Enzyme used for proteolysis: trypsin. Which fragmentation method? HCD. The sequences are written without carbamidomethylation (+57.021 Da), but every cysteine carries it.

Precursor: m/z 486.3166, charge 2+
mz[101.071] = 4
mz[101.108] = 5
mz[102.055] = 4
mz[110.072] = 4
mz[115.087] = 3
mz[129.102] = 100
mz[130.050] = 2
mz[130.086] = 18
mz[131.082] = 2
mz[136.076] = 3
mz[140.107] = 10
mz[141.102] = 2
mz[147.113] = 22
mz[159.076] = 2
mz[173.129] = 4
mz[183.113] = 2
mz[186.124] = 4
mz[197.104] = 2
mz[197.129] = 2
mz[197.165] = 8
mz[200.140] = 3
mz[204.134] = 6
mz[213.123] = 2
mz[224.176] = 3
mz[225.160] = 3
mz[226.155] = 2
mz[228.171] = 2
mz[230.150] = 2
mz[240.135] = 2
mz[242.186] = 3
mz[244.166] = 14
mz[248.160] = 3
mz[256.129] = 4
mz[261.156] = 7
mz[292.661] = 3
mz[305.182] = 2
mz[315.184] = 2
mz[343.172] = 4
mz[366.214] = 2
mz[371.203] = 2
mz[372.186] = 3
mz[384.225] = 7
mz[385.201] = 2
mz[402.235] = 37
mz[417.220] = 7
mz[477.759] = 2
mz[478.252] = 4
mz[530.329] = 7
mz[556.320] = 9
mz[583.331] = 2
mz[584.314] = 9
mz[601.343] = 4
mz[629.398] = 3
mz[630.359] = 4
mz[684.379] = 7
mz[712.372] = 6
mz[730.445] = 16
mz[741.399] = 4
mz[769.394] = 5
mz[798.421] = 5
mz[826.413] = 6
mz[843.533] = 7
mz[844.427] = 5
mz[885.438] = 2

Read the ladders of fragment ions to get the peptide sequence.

Precursor m/z 486.3166 at 2+ works out to 970.619 Da neutral mass.

y series read C-terminus first; origin at water plus a proton (19.018):
y1 147.113: +128.095 = K
y2 248.160: +101.047 = T
y3 305.182: +57.022 = G
y4 402.235: +97.053 = P
y5 530.329: +128.094 = K
y6 629.398: +99.069 = V
y7 730.445: +101.047 = T
y8 843.533: +113.088 = L/I
Remaining mass between the last y ion and MH+: 128.09 = K

Peptide: KLTVKPGTK | calculated mass: 970.618 Da. The steps do not tell L from I, so the letters chosen there are not shown by the ladders.

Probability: 0.99
Identified fragments: 101.108 a1 | 129.102 y1-H2O | 130.086 y1-NH3 | 147.113 y1 | 224.176 b2-H2O | 225.160 b2-NH3 | 230.150 y2-H2O | 242.186 b2 | 248.160 y2 | 256.129 internal PGT | 305.182 y3 | 384.225 y4-H2O | 402.235 y4 | 530.329 y5 | 629.398 y6 | 730.445 y7 | 843.533 y8